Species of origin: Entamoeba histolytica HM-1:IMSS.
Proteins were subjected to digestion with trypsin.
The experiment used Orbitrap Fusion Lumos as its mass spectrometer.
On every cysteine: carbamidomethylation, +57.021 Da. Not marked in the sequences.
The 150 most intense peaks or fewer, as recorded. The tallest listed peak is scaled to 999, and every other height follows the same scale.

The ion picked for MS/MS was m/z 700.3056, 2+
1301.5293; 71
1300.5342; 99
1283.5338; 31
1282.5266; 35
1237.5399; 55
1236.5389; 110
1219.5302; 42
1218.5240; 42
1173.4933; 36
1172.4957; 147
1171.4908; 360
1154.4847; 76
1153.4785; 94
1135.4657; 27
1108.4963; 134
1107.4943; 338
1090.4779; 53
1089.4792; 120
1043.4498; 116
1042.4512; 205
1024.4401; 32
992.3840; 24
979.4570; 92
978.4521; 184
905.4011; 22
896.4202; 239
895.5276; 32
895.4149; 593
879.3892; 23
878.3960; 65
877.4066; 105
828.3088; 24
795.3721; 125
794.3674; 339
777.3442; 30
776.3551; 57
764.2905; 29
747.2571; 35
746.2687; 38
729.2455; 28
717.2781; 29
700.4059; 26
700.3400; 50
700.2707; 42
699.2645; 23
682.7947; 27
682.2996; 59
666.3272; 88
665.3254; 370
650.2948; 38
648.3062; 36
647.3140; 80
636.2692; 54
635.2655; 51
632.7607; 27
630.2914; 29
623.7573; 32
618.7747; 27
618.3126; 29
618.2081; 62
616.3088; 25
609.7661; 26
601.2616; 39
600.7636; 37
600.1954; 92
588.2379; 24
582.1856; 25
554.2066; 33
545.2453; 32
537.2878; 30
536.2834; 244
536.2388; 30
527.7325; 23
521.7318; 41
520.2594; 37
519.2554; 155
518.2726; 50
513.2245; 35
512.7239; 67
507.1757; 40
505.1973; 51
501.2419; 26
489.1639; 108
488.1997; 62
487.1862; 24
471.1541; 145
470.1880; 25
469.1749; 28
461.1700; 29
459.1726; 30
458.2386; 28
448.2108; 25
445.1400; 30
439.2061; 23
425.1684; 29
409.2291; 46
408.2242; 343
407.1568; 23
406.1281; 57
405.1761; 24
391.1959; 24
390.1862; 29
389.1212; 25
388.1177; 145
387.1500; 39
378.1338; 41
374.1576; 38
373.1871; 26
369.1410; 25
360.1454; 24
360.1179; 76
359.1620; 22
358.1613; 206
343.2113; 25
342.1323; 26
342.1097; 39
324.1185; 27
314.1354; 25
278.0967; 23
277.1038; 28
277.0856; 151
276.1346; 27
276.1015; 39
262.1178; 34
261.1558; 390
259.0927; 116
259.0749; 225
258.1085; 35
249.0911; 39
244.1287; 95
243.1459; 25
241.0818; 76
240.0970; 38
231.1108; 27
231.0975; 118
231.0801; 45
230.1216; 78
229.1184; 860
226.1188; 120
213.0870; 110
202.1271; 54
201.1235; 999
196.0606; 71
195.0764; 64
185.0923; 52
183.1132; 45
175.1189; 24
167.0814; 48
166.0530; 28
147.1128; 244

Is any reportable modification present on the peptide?
Yes, the peptide is modified: oxidation on M4.

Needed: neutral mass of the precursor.
With 1.00728 as the proton mass, (m/z − 1.00728) × 2 = 1398.597 Da.

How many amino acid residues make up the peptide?
11 residues.

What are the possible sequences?
VEEM(ox)TEEQFNK
Estimated confidence: secure, 99%
Also possible: none

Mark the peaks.
201.1235: a2; 229.1184: b2; 895.4149: y7; 261.1558: y2; 665.3254: y5; 1171.4908: y9; 408.2242: y3; 794.3674: y6; 1107.4943: y9-CH4SO; 147.1128: y1; 536.2834: y4; 896.4202: y7 M+1; 259.0749: int EM(ox)-H2O; 358.1613: b3; 1042.4512: y8; 978.4521: y8-CH4SO; 519.2554: y4-NH3; 277.0856: int EM(ox); 1172.4957: y9 M+1; 388.1177: int EEM(ox)-H2O; 1108.4963: y9-CH4SO M+1; 795.3721: y6 M+1; 231.0975: int TE; 259.0927: int EE; 1043.4498: y8 M+1; 213.0870: int TE-H2O; 1236.5389: y10-CH4SO; 877.4066: y7-H2O; 1300.5342: y10; 244.1287: y2-NH3; 1153.4785: y9-H2O; 979.4570: y8-CH4SO M+1; 666.3272: y5 M+1; 647.3140: y5-H2O; 230.1216: b2 M+1; 1154.4847: y9-H2O M+1; 241.0818: int EE-H2O; 1301.5293: y10 M+1; 512.7239: y8-H2O 2+; 878.3960: y7-NH3; 488.1997: int TEEQ; 776.3551: y6-H2O; 406.1281: int EEM(ox); 1237.5399: y10-CH4SO M+1; 202.1271: a2 M+1; 505.1973: b4; 518.2726: y4-H2O; 409.2291: y3 M+1; 231.0801: int M(ox)T-H2O; 521.7318: y8 2+; 378.1338: int EM(ox)T; 507.1757: int EEM(ox)T; 387.1500: int EEQ; 249.0911: int M(ox)T; 240.0970: int EQ-H2O; 520.2594: y4-NH3 M+1; 1173.4933: y9 M+2; 258.1085: int EQ; 513.2245: y8-H2O 2+ M+1; 1282.5266: y10-H2O; 262.1178: int FN; 1024.4401: y8-H2O; 1283.5338: y10-H2O M+1; 537.2878: y4 M+1; 777.3442: y6-NH3; 717.2781: b6-H2O; 276.1346: int QF; 389.1212: int EEM(ox)-H2O M+1; 243.1459: y2-H2O; 448.2108: y7 2+; 369.1410: int EEQ-H2O; 588.2379: b5-H2O; 487.1862: b4-H2O; 391.1959: y3-NH3; 992.3840: b8; 405.1761: int EQF; 439.2061: y7-H2O 2+; 359.1620: b3 M+1

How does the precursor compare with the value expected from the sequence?
A theoretical m/z of 700.3059 puts the error at -0.5 ppm.

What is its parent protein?
NAC-A/B domain-containing protein (EHI_048560, C4M2W9), residues 120 to 130; number of other genes with the same peptide: 1.